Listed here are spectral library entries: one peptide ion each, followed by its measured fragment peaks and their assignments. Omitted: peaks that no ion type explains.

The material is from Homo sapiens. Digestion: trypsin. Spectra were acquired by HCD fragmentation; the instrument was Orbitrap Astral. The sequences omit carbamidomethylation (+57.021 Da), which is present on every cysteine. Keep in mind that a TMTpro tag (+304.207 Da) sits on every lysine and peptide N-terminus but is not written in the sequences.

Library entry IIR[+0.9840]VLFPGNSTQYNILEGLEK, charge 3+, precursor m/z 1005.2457
m/z 418.304 (55) "b1"
m/z 451.316 (36) "y1"
m/z 531.380 (53) "b2"
m/z 580.362 (84) "y2"
m/z 688.481 (53) "b3"
m/z 900.623 (91) "b5"
m/z 992.597 (89) "y6"
m/z 1047.682 (100) "b6"
m/z 1219.720 (27) "y8"
m/z 1315.811 (39) "b9"
Chance of being right: 90%

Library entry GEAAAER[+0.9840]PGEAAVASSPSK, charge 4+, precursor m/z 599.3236
m/z 115.086 (16) "int AA-28"
m/z 141.067 (3) "int AS-18"
m/z 143.081 (4) "int AA"
m/z 155.081 (8) "int PG"
m/z 157.096 (7) "int SP-28"
m/z 159.075 (4) "int AS"
m/z 173.092 (4) "int EA-28"
m/z 185.092 (9) "int SP"
m/z 201.086 (18) "int EA"
m/z 258.107 (6) "int GEA"
m/z 269.123 (8) "int ER[+0.9840]-18"
m/z 272.124 (4) "int EAA"
m/z 284.123 (51) "int PGE"
m/z 287.133 (3) "int ER[+0.9840]"
m/z 305.215 (9) "cleaved tag"
m/z 318.205 (51) "y3^2"
m/z 355.160 (47) "int PGEA"
m/z 361.721 (7) "y4^2"
m/z 362.236 (5) "b1"
m/z 426.197 (40) "int PGEAA"
m/z 451.318 (38) "y1"
m/z 487.251 (4) "b7-17^2"
m/z 490.292 (6) "y7^2"
m/z 491.276 (16) "b2"
m/z 520.338 (6) "y2-18"
m/z 525.265 (15) "int PGEAAV"
m/z 534.319 (5) "a3"
m/z 538.350 (51) "y2"
m/z 562.316 (43) "b3"
m/z 633.352 (88) "b4"
m/z 635.404 (100) "y3"
m/z 676.391 (4) "a5"
m/z 702.884 (8) "y12^2"
m/z 704.389 (53) "b5"
m/z 708.359 (4) "b12^2"
m/z 722.433 (18) "y4"
m/z 791.462 (4) "y5-18"
m/z 809.467 (20) "y5"
m/z 833.431 (35) "b6"
m/z 880.508 (12) "y6"
m/z 973.491 (26) "b7-17"
m/z 979.569 (4) "y7"
m/z 990.514 (15) "b7"
Chance of being right: 90%